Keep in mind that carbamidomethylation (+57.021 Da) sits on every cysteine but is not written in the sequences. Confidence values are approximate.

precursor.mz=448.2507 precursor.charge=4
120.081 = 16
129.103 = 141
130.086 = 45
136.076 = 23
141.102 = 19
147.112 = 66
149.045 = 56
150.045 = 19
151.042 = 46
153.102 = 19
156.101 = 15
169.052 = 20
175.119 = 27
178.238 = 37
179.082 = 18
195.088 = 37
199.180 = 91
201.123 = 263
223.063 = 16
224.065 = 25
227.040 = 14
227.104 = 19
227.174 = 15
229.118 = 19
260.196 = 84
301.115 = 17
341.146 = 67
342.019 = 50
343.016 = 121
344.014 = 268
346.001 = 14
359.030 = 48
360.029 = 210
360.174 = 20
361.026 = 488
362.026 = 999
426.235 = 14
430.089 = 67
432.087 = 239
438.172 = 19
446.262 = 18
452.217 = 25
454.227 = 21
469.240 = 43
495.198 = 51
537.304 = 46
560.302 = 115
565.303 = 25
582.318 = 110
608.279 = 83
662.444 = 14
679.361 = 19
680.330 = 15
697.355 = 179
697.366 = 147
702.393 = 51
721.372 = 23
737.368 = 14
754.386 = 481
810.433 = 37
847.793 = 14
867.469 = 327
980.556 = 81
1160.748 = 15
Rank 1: DIKPENLLIGHNGELK
Confidence: 99%
Lower-ranked matches: none
Calculated mass: 1788.9734 Da; Matched intensity: 39%; Bond coverage: 10 of 15; Source protein: Aurora kinase (LOC113508823, A0A7E5X4Y6); Residues: 202-217; Protein's organism: Trichoplusia ni
Fragment assignments: y1-H2O+ (129.103); y1-NH3+ (130.086); y1+ (147.112); a2+ (201.123); b2+ (229.118); y2+ (260.196); NGE internal (301.115); PEN internal (341.146); HNGE internal (438.172); y4+ (446.262); PENL internal (454.227); KPEN internal (469.240); y5+ (560.302); b5-H2O+ (565.303); y6-H2O+ (679.361); b6-NH3+ (680.330); b6+ (697.355); y6+ (697.366); y7-NH3+ (737.368); y7+ (754.386); b7+ (810.433); y8+ (867.469); y9+ (980.556)

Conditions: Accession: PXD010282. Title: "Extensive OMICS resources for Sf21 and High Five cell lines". The study covers Spodoptera frugiperda and Trichoplusia ni. Recorded for this sample: strain: High Five; material: cells; extract: tryptic peptides, high pH reversed-phase prefractionated; method: MaxQuant Andromeda peak list, HCD FTMS. Protease for the digest: trypsin. These are deconvoluted peaks, so an ion of higher charge, the precursor included, can appear at its 1+ m/z.